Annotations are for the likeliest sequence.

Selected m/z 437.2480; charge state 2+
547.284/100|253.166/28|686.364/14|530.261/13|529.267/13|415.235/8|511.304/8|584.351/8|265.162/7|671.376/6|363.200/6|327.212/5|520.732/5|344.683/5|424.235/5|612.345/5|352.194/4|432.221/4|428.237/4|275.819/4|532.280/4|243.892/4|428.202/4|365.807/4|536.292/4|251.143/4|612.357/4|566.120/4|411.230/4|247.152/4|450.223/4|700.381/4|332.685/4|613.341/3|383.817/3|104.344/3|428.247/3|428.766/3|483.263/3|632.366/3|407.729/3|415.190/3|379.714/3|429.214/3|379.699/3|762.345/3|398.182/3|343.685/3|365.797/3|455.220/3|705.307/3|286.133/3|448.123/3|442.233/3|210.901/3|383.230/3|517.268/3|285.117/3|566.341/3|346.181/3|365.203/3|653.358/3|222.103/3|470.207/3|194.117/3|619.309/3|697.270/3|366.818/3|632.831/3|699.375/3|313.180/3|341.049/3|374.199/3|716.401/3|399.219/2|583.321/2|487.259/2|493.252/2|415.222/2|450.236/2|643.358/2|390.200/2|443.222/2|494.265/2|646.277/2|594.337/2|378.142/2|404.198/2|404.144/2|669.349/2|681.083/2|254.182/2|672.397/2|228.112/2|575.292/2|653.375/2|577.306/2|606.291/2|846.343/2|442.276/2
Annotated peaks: y5 = 547.284 | y6++ +R = 352.194 | b2 +[Carbamidomethyl]-LR = 327.212 | b3 +D = 442.233 | b4 +S = 529.267 | b6 +LG = 699.375 | y4-NH3 = 415.235 | y5-NH3 = 530.261 | y6-NH3 = 686.364 | y6-NH3++ = 343.685 | b3-H2O = 424.235 | a6 = 671.376 | parent-H2O++ = 428.247
Best hit: [Carbamidomethyl]-LRDSLGR, probability 80%; else something unlisted, probability 20%
Precursor neutral mass: 872.481 Da

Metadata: Origin (species): Homo sapiens. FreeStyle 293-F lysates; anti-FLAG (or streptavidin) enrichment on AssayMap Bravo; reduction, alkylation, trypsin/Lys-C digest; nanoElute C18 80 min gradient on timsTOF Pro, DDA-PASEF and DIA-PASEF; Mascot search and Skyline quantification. The proteins underwent trypsin digestion.